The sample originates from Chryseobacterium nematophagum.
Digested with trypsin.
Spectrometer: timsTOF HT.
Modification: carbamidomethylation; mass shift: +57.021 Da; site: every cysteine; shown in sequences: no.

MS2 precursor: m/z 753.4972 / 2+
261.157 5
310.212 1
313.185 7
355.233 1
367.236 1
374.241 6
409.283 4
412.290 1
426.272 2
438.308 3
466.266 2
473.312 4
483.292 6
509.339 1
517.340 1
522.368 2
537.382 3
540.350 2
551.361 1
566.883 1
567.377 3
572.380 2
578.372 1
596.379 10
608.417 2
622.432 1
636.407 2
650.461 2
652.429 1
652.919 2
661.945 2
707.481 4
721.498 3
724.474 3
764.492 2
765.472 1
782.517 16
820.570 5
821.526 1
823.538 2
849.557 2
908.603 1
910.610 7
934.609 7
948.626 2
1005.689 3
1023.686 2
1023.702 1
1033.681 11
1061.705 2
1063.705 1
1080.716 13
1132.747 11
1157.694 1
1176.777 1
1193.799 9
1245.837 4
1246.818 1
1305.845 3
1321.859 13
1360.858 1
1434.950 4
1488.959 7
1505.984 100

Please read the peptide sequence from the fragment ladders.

Precursor m/z 753.4972, charge 2+, neutral mass 1504.980 Da.

With water plus a proton (19.018) as the starting point, the y ladder from the C-terminus reads:
y2 261.157: +242.139 = a mass that would fit E + L/I, or K + N
y3 374.241: +113.084 = L/I
y4 473.312: +99.071 = V
y5 572.380: +99.068 = V
y7 782.517: +210.137 = a mass that would fit L/I + P
y8 910.610: +128.093 = K
y9 1023.686: +113.076 = L/I
y10 1080.716: +57.030 = G
y11 1193.799: +113.083 = L/I
y12 1321.859: +128.060 = Q
y13 1434.950: +113.091 = L/I
What remains between the final y ion and the whole peptide (MH+)? 71.04 = A

b series read N-terminus first; origin at a proton (1.007):
b ion 313.185: +312.178 = residues left unassigned
b ion 426.272: +113.087 = L/I
b ion 483.292: +57.020 = G
b ion 596.379: +113.087 = L/I
b ion 724.474: +128.095 = K
b ion 821.526: +97.052 = P
b ion 934.609: +113.083 = L/I
b ion 1033.681: +99.072 = V
b ion 1132.747: +99.066 = V
b ion 1245.837: +113.090 = L/I
End of the b ladder to MH+ - H2O: 242.14 = a mass that would fit E + L/I, or K + N

From these steps alone: ALQLGLKPLVVL{242.139}. Each L may be isoleucine.

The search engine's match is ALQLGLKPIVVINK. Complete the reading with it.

242.139 = NK (calculated 242.138)
Total: 1504.970 Da calculated, 1504.980 Da from the precursor.

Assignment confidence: 99%
Ions assigned: 261.157 y2, 310.212 PIV internal, 313.185 b3, 355.233 LQL internal, 374.241 y3, 409.283 PIVV internal, 412.290 LGLK internal, 426.272 b4, 438.308 KPIV internal, 466.266 b5-17, 473.312 y4, 483.292 b5, 517.340 b10^2, 522.368 PIVVI internal, 566.883 b11^2, 572.380 y5, 578.372 b6-18, 596.379 b6, 636.407 PIVVIN internal, 652.919 y12-17^2, 724.474 b7, 782.517 y7, 821.526 b8, 910.610 y8, 934.609 b9, 1005.689 a10, 1023.686 y9, 1033.681 b10, 1080.716 y10, 1132.747 b11, 1176.777 y11-17, 1193.799 y11, 1245.837 b12, 1321.859 y12, 1434.950 y13, 1505.984 precursor